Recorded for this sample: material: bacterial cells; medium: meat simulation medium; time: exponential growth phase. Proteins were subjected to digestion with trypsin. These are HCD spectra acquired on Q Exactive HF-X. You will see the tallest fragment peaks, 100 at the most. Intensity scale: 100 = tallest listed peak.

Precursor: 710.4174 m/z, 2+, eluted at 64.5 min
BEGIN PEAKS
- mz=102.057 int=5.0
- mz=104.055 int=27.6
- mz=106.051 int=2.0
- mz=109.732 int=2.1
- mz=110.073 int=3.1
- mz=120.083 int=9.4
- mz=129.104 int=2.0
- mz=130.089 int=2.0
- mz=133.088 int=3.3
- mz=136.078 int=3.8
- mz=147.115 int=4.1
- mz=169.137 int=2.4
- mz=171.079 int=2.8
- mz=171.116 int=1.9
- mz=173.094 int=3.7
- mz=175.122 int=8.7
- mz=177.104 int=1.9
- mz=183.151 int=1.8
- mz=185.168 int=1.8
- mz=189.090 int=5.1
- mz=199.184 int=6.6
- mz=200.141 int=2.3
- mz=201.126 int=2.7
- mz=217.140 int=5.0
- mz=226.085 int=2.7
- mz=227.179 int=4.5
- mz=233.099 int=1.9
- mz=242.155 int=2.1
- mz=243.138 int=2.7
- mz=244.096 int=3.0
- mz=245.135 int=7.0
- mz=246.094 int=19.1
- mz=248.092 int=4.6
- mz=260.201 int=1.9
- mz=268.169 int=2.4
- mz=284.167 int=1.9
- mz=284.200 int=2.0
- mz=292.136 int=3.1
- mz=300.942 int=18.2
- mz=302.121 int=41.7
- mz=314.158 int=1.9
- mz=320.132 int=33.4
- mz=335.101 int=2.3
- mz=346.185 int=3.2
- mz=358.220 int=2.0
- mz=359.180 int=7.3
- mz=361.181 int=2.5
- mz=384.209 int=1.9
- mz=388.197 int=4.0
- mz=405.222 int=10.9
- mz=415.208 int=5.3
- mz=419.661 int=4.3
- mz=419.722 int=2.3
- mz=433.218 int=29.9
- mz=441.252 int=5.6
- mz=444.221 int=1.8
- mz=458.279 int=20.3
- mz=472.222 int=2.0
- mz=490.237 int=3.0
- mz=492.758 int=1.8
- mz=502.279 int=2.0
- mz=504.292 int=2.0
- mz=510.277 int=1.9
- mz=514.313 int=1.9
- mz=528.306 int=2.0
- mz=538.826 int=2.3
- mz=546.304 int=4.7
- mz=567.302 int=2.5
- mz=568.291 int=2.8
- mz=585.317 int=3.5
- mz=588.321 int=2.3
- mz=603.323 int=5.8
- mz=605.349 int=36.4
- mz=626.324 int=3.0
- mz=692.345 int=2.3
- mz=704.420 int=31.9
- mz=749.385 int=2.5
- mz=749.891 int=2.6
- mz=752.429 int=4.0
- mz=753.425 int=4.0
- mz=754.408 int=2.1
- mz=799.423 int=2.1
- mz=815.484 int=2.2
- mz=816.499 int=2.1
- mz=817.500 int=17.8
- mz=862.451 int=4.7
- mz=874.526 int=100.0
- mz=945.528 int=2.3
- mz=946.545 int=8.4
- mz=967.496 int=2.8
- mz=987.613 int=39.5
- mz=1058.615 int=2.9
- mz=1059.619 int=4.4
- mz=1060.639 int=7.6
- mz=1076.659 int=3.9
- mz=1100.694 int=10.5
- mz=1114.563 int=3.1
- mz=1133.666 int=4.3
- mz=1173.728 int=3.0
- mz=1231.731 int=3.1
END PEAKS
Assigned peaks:
175.122: y1 +R
458.279: y4 +PSV
605.349: y5 +F
704.420: y6 +V
817.500: y7 +L
874.526: y8 +G
987.613: y9 +I
1100.694: y10 +L
1231.731: y11 +M
189.090: b2 +ST
320.132: b3 +M
433.218: b4 +L
546.304: b5 +I
603.323: b6 +G
815.484: b8 +LV
441.252: y4-NH3
588.321: y5-NH3
171.079: b2-H2O
302.121: b3-H2O
415.208: b4-H2O
585.317: b6-H2O
292.136: a3
405.222: a4
171.116: int IG
199.184: int LI-CO
217.140: int ML-CO
227.179: int LI
233.099: int TM
245.135: int ML
284.167: int PSV
284.200: int LIG
346.185: int TML
358.220: int MLI
104.055: imm(M)
120.083: imm(F)
Matches: {"STMLIGLVFPSVR": "99%"}
Chemical formula: C65H110N16O17S; Calculated mass: 1418.7956 Da; Cleavages seen: 9 of 12; Precursor neutral mass: 1418.820 Da